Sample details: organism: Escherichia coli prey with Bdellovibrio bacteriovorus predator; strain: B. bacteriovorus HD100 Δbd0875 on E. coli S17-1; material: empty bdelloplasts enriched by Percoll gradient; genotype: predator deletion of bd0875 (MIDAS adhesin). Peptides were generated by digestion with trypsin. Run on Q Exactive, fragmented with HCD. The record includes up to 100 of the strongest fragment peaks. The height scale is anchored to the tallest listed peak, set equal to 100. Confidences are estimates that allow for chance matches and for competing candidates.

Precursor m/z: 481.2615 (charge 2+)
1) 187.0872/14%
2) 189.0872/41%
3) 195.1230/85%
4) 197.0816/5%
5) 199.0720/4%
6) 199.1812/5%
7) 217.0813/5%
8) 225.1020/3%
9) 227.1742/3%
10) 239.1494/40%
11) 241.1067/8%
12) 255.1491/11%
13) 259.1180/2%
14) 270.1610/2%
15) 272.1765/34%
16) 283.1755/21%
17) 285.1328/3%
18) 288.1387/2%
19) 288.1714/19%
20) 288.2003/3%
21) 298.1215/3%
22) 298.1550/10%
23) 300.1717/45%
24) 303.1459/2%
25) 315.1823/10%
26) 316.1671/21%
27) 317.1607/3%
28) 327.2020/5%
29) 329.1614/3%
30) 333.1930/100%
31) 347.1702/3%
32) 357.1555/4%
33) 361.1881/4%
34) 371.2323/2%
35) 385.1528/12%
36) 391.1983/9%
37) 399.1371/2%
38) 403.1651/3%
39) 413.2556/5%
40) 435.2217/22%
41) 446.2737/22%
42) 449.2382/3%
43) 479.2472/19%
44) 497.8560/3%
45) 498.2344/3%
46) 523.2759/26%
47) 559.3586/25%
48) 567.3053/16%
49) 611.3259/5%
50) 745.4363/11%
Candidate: DTWLIWK 90%
Mass error: +1.6 ppm
Matched intensity: 38%
Backbone bonds with an ion: 4 of 6
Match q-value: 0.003
Measured neutral mass: 960.508 Da
Specificity: one end was not made by the enzyme
Residues the ladder does not order: D1-T2, W6-K7
Annotation: 189.09 a2 | 199.07 b2-H2O | 217.08 b2 | 315.18 y2-H2O | 316.17 y2-NH3 | 333.19 y2 | 385.15 b3-H2O | 403.17 b3 | 413.26 int WLI | 446.27 y3 | 498.23 b4-H2O | 559.36 y4 | 611.33 b5-H2O | 745.44 y5